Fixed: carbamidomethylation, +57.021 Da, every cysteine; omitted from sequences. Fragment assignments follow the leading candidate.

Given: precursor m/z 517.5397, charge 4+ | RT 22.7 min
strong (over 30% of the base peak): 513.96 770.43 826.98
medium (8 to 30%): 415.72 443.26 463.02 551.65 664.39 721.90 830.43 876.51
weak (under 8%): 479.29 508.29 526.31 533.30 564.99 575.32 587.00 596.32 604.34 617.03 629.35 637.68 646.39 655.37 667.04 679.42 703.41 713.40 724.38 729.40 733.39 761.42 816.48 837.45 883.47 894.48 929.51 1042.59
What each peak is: 646.39 is y5 | 703.41 is y6 +G | 816.48 is y7 +I | 664.39 is y11^2+ | 443.26 is y11^3+ | 721.90 is y12^2+ +D | 770.43 is y13^2+ +P | 513.96 is y13^3+ | 826.98 is y14^2+ +L | 551.65 is y14^3+ | 876.51 is y15^2+ +V | 617.03 is y16^3+ +P | 463.02 is y16^4+ | 629.35 is y5-NH3 | 713.40 is y12-NH3^2+ | 761.42 is y13-H2O^2+
Call: MSPVLPDNRLQIGKELTR
Chance of being right: 99%
Mods: none
Chemical formula: C89H155N27O27S
Bonds covered: 9 of 17
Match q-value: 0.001
Precursor neutral mass: 2066.130 Da

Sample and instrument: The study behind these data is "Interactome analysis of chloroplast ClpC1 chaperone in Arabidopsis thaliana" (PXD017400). The specimen is from Arabidopsis thaliana. Recorded for this sample: material: rosette leaf, StrepTactin affinity eluate. The proteins were cleaved with trypsin. These spectra were measured on Q Exactive.